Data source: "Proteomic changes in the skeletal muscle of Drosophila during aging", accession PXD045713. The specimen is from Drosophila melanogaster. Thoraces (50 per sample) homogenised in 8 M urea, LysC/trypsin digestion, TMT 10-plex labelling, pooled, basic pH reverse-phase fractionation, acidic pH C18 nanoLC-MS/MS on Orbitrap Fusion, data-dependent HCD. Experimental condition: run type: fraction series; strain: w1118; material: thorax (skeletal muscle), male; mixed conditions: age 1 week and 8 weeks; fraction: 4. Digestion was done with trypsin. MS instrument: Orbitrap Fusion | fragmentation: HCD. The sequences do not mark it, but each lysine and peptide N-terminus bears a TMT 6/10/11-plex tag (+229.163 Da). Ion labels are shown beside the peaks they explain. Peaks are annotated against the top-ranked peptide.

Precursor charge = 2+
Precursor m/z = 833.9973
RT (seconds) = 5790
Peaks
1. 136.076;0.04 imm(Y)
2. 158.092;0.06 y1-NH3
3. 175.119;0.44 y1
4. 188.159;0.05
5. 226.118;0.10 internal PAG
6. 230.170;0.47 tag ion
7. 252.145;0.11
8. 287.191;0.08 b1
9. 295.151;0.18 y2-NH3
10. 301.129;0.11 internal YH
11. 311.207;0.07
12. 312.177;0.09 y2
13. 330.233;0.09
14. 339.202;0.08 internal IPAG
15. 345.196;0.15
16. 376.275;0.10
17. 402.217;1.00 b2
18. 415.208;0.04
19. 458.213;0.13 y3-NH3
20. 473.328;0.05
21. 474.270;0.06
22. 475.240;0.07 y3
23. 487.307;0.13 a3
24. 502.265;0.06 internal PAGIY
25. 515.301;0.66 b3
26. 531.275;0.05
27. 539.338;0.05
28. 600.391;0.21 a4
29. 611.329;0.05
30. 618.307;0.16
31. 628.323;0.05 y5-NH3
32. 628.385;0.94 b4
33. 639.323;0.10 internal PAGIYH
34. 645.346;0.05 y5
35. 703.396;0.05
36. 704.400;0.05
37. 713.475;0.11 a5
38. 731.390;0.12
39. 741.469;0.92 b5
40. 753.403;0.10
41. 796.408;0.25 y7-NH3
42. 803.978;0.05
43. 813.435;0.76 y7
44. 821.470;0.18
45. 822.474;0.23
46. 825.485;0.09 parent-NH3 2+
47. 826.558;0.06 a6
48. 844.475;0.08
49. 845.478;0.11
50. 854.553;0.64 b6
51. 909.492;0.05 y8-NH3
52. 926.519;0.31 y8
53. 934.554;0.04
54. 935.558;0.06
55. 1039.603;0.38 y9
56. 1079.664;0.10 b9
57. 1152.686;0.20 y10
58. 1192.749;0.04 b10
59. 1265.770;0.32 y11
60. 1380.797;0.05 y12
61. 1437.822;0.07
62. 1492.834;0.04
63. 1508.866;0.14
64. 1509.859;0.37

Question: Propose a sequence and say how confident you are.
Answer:
* GDLIIIPAGIYHR	99%

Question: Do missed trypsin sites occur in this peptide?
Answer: None.

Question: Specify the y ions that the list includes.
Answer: y1, y2, y3, y5, y7, y8, y9, y10, y11 and y12.

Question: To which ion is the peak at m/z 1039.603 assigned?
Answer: For m/z 1039.603, the assignment is y9: the last 9 residues (IIPAGIYHR), charge 1+.